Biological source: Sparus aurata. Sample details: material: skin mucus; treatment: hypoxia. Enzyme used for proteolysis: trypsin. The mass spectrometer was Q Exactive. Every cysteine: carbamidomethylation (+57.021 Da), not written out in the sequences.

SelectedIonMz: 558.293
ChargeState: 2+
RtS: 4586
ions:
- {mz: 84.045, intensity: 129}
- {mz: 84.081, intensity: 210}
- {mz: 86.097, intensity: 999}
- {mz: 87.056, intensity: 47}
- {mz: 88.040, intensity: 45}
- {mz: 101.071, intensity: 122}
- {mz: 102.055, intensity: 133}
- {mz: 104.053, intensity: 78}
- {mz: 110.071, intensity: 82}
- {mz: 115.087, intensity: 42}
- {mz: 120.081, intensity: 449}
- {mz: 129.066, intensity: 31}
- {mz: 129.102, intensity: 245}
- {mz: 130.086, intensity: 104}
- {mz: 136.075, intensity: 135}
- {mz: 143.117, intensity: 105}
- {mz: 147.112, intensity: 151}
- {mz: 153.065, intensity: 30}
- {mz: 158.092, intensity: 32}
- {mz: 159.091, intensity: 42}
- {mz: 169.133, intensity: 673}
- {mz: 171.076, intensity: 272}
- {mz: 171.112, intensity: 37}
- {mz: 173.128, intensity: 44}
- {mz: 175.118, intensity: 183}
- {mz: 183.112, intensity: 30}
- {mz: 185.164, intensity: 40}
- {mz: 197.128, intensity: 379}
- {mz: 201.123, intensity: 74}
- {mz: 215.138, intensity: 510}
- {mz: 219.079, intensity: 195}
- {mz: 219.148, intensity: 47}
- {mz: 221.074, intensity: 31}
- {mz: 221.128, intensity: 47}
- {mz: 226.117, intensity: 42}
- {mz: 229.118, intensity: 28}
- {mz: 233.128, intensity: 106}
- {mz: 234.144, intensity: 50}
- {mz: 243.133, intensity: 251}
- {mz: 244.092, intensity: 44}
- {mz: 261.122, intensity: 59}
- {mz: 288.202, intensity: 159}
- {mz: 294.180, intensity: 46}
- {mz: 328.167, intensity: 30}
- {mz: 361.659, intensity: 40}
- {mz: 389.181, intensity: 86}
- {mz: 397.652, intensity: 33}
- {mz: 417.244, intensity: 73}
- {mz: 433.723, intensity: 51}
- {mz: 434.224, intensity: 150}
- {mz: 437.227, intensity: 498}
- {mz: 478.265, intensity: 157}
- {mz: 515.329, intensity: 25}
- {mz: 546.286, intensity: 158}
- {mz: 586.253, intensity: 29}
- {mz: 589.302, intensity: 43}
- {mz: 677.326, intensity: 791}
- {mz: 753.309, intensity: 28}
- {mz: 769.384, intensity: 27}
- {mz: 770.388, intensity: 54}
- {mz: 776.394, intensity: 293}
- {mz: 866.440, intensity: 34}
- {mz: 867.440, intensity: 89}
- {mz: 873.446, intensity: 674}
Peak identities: 84.045 is imm E-H2O | 86.097 is imm L/I | 102.055 is imm E | 104.053 is imm M | 158.092 is y1-NH3+ | 169.133 is int PV-CO | 175.118 is y1+ | 197.128 is int PV | 215.138 is a2+ | 243.133 is b2+ | 288.202 is y2+ | 328.167 is int PVM | 417.244 is y3+ | 437.227 is y7++ | 546.286 is y4+ | 586.253 is int PVMEE | 677.326 is y5+ | 776.394 is y6+ | 873.446 is y7+
Proposed sequence: LEPVMEELR
Match confidence: high, 99%
Close rivals: none
Calculated monoisotopic mass: 1114.5692 Da
Bonds covered: 7 of 8
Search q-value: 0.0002
Observed mass: 1114.571 Da